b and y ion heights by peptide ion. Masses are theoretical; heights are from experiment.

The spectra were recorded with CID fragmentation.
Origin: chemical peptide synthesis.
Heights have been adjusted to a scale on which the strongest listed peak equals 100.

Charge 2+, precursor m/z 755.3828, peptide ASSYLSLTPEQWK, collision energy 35
1363.653/4 b(12)
1264.657/1 y(10)
1177.573/5 b(11)
1101.594/11 y(9)
1049.515/2 b(10)
988.510/52 y(8)
901.478/21 y(7)
823.420/23 b(8)
788.394/86 y(6)
722.372/18 b(7)
719.864/2 y(12)(2+)
687.346/100 y(5)
676.348/6 y(11)(2+)
632.832/2 y(10)(2+)
609.288/5 b(6)
590.293/2 y(4)
522.256/10 b(5)
494.759/4 y(8)(2+)
461.251/4 y(3)
451.243/1 y(7)(2+)
409.172/2 b(4)
333.192/6 y(2)

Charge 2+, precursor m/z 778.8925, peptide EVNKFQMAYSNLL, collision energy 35
1328.667/1 y(11)
1312.599/5 b(11)
1198.556/4 b(10)
1111.524/47 b(9)
1086.529/5 y(9)
948.461/27 b(8)
939.460/7 y(8)
877.424/18 b(7)
811.402/12 y(7)
746.383/22 b(6)
713.345/100 b(12)(2+)
680.361/21 y(6)
664.837/5 y(11)(2+)
656.803/8 b(11)(2+)
618.325/5 b(5)
609.324/21 y(5)
607.816/1 y(10)(2+)
599.782/3 b(10)(2+)
556.266/3 b(9)(2+)
471.256/3 b(4)
446.261/16 y(4)
245.186/3 y(2)

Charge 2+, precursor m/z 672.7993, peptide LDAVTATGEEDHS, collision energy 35
1116.480/11 y(11)
1102.490/1 b(11)
1045.443/23 y(10)
987.463/2 b(10)
946.375/100 y(9)
858.420/6 b(9)
845.327/34 y(8)
774.290/53 y(7)
729.378/4 b(8)
620.278/49 b(12)(2+)
616.221/13 y(5)
571.309/23 b(6)
558.744/11 y(11)(2+)
523.225/13 y(10)(2+)
500.271/16 b(5)
487.178/8 y(4)
473.691/3 y(9)(2+)
399.224/29 b(4)
387.649/2 y(7)(2+)
358.136/4 y(3)
300.155/37 b(3)
243.109/2 y(2)
229.118/16 b(2)

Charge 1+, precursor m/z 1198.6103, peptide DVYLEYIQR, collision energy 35
1083.583/100 y(8)
984.515/5 y(7)
896.440/3 b(7)
821.452/2 y(6)
783.356/9 b(6)
708.367/2 y(5)
620.293/7 b(5)
579.325/27 y(4)
491.250/3 b(4)
378.166/2 b(3)

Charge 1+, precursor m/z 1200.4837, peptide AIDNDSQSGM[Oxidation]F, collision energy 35
1035.405/100 b(10)
1016.363/53 y(9)
901.336/27 y(8)
888.369/23 b(9)
831.348/22 b(8)
787.293/12 y(7)
744.316/43 b(7)
672.266/40 y(6)
616.257/4 b(6)
585.234/10 y(5)
529.225/3 b(5)
457.175/8 y(4)
414.198/2 b(4)

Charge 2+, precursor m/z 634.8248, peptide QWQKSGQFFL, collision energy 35
990.479/12 b(8)
954.504/16 y(8)
843.411/9 b(7)
826.446/47 y(7)
698.351/22 y(6)
611.319/31 y(5)
571.299/16 b(4)
570.795/22 y(9)(2+)
569.277/100 b(9)(2+)
554.297/25 y(4)
495.743/6 b(8)(2+)
477.756/9 y(8)(2+)
443.204/6 b(3)
426.239/38 y(3)
413.727/3 y(7)(2+)
315.145/9 b(2)
279.170/16 y(2)

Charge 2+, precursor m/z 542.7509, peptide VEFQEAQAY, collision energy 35
903.421/89 b(8)
856.384/5 y(7)
832.384/60 b(7)
709.315/8 y(6)
704.325/52 b(6)
633.288/50 b(5)
581.257/23 y(5)
504.245/20 b(4)
452.214/100 y(4)
381.177/34 y(3)
376.187/8 b(3)
253.118/33 y(2)
229.118/5 b(2)
182.081/42 y(1)

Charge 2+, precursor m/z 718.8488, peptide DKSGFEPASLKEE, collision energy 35
1193.568/47 y(11)
1160.595/26 b(11)
1106.536/24 y(10)
1049.515/9 y(9)
1032.500/38 b(10)
919.416/11 b(9)
902.447/20 y(8)
832.384/13 b(8)
773.404/100 y(7)
761.346/2 b(7)
676.351/4 y(6)
664.294/41 b(6)
661.335/76 y(12)(2+)
645.322/68 b(12)(2+)
605.314/14 y(5)
597.288/2 y(11)(2+)
580.801/4 b(11)(2+)
553.772/2 y(10)(2+)
535.251/9 b(5)
518.282/11 y(4)
405.198/19 y(3)
388.183/2 b(4)
387.206/1 y(7)(2+)
331.161/4 b(3)
277.103/3 y(2)
244.129/6 b(2)

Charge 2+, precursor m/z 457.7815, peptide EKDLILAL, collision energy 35
785.513/1 y(7)
783.461/59 b(7)
712.424/35 b(6)
657.418/9 y(6)
599.340/29 b(5)
542.391/1 y(5)
486.256/6 b(4)
429.307/28 y(4)
392.234/54 b(7)(2+)
356.716/1 b(6)(2+)
316.223/79 y(3)
258.145/1 b(2)
203.139/100 y(2)
132.102/19 y(1)

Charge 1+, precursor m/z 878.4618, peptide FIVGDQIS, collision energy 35
773.419/100 b(7)
731.393/9 y(7)
660.335/28 b(6)
618.309/29 y(6)
532.277/7 b(5)
519.241/3 y(5)
417.250/1 b(4)
347.193/1 y(3)

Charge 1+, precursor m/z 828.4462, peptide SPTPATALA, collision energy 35
741.414/2 y(8)
739.398/100 b(8)
644.361/13 y(7)
626.314/48 b(7)
555.277/16 b(6)
543.314/77 y(6)
454.230/32 b(5)
375.224/2 y(4)
286.140/2 b(3)